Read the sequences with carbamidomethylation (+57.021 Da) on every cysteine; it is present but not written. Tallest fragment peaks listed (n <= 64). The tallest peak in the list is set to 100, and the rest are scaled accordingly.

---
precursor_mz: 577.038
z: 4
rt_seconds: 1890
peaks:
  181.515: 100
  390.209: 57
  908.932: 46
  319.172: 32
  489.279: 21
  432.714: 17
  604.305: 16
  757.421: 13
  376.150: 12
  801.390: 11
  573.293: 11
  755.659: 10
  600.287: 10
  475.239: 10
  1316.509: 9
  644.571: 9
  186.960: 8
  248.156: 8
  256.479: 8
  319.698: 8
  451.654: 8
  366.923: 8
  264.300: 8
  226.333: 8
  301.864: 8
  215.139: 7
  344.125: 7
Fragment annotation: 319.17 is y3; 390.21 is y4; 489.28 is y5; 604.31 is y6; 432.71 is y8++; 908.93 is b17++; 376.15 is int(PYD)
What it could be:
1. AGSPLELKDKDGETPYDVAGSR, possible

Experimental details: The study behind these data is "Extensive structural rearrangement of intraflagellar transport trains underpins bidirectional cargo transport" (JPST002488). Sample species: Chlamydomonas reinhardtii. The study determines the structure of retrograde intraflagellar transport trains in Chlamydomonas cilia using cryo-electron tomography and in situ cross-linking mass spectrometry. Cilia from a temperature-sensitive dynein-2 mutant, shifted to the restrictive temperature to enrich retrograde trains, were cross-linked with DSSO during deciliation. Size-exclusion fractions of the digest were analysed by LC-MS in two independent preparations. The sample: strain: CC-4422 (dhc1b-3, mt+); genotype: dhc1b-3 temperature-sensitive dynein-2 heavy chain mutant; material: cilia; treatment: 34 °C for 10 hours, in situ DSSO cross-linking; medium: Tris-acetate-phosphate (TAP); extract: DSSO cross-linked peptides, size exclusion chromatography fraction; fraction: SEC C4. Proteins were subjected to digestion with trypsin. Recorded on Orbitrap Eclipse.